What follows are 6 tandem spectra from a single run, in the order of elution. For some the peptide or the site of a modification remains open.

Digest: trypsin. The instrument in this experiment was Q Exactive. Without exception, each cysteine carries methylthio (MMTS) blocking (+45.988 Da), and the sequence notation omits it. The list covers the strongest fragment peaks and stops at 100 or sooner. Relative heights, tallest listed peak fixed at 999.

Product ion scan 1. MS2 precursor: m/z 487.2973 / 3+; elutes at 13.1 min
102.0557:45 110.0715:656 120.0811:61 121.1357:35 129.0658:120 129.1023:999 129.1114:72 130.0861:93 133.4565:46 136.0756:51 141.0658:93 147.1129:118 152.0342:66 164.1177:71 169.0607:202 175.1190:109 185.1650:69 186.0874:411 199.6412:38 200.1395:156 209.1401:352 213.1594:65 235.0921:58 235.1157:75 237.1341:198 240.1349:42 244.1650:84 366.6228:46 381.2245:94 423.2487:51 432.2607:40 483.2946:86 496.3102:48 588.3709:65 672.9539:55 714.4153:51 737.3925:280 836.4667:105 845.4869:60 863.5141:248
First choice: GQVLAKPGSIKPHK
Estimated confidence: 0.90
Also possible: none found
Annotated peaks:
m/z 110.0715: imm. H
m/z 129.1023: y1-H2O
m/z 130.0861: y1-NH3
m/z 147.1129: y1
m/z 169.0607: b2-NH3
m/z 186.0874: b2
m/z 381.2245: y3
m/z 423.2487: y8-H2O++
m/z 432.2607: y8++
m/z 483.2946: internal-PGSIK
m/z 496.3102: y9++
m/z 588.3709: y11++
m/z 845.4869: y8-H2O
m/z 863.5141: y8

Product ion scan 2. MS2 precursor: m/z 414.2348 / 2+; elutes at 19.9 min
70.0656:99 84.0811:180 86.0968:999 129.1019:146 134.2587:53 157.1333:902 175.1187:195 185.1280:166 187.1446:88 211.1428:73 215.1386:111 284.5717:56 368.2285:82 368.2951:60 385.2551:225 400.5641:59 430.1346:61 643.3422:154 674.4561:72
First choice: AIEEPLR
Estimated confidence: 0.35
Also possible: none found
Annotated peaks:
m/z 70.0656: imm. P
m/z 86.0968: imm. L/I
m/z 157.1333: a2
m/z 175.1187: y1
m/z 185.1280: b2
m/z 211.1428: internal-PL
m/z 368.2285: y3-NH3
m/z 385.2551: y3
m/z 643.3422: y5

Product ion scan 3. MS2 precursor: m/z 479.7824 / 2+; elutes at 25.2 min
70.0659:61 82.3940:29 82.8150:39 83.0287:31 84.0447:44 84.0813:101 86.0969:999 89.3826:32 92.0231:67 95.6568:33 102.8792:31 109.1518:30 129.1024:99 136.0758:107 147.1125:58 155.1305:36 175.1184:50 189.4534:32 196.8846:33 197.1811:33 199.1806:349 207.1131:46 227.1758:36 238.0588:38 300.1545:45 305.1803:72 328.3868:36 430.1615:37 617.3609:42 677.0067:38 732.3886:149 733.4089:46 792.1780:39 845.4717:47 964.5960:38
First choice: ILDAIQTGK
Estimated confidence: 0.85
Also possible: none found
Annotated peaks:
m/z 84.0447: imm. Q-NH3
m/z 84.0813: imm. K-NH3
m/z 86.0969: imm. L/I
m/z 129.1024: y1-H2O
m/z 147.1125: y1
m/z 199.1806: a2
m/z 227.1758: b2
m/z 300.1545: internal-LDA
m/z 305.1803: y3
m/z 617.3609: y6
m/z 732.3886: y7
m/z 845.4717: y8

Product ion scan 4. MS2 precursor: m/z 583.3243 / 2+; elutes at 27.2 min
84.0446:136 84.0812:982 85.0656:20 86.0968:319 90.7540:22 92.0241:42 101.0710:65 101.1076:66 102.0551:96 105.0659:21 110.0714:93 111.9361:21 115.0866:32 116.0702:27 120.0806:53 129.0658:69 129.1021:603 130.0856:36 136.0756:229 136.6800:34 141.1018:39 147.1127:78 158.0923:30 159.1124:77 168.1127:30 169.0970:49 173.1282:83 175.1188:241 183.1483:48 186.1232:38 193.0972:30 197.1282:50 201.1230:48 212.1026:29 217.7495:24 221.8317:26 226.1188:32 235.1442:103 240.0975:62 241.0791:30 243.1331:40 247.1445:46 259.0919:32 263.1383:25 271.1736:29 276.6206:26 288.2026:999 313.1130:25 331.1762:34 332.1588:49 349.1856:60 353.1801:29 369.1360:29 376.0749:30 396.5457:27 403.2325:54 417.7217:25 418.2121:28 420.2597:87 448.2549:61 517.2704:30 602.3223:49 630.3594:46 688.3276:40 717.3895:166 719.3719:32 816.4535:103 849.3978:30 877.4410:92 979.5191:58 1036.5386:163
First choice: KGYVSINDIR with an M+1 precursor
Estimated confidence: 0.90
Also possible: none found
Annotated peaks:
m/z 84.0812: imm. K-NH3
m/z 86.0968: imm. L/I
m/z 101.1076: a1
m/z 136.0756: imm. Y
m/z 158.0923: y1-NH3
m/z 168.1127: b2-H2O
m/z 169.0970: b2-NH3
m/z 173.1282: internal-SI-CO
m/z 175.1188: y1
m/z 186.1232: b2
m/z 201.1230: internal-SI
m/z 235.1442: internal-YV-CO
m/z 263.1383: internal-YV
m/z 271.1736: y2-NH3
m/z 288.2026: y2
m/z 331.1762: b3-H2O
m/z 332.1588: b3-NH3
m/z 349.1856: b3
m/z 403.2325: y3
m/z 420.2597: a4
m/z 448.2549: b4
m/z 517.2704: y4
m/z 630.3594: y5
m/z 717.3895: y6
m/z 816.4535: y7
m/z 877.4410: b8
m/z 979.5191: y8
m/z 1036.5386: y9

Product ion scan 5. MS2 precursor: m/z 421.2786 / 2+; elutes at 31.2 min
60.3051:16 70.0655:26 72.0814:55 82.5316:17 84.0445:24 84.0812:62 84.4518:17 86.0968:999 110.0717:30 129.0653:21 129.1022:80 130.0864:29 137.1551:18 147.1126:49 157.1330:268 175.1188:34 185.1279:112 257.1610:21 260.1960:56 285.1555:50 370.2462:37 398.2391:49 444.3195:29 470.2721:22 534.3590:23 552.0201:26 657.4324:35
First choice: LAGGVALIK
Estimated confidence: 0.55
Also possible: none found
Annotated peaks:
m/z 72.0814: imm. V
m/z 84.0812: imm. K-NH3
m/z 86.0968: imm. L/I
m/z 129.0653: internal-AG
m/z 129.1022: y1-H2O
m/z 130.0864: y1-NH3
m/z 147.1126: y1
m/z 157.1330: a2
m/z 185.1279: b2
m/z 260.1960: y2
m/z 285.1555: internal-AGGV
m/z 370.2462: a5
m/z 398.2391: b5
m/z 444.3195: y4
m/z 657.4324: y7

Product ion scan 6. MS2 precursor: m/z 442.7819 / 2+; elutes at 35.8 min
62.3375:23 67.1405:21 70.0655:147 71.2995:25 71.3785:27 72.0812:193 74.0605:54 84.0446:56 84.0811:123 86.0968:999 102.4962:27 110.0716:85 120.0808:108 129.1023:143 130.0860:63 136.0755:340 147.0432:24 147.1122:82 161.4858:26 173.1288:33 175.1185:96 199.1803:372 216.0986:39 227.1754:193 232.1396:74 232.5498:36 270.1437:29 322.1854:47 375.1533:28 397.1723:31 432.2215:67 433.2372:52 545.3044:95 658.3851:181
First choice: IILLAEGR
Estimated confidence: 0.85
Also possible: none found
Annotated peaks:
m/z 84.0446: imm. E-H2O
m/z 86.0968: imm. L/I
m/z 175.1185: y1
m/z 199.1803: a2
m/z 227.1754: b2
m/z 232.1396: y2
m/z 432.2215: y4
m/z 545.3044: y5
m/z 658.3851: y6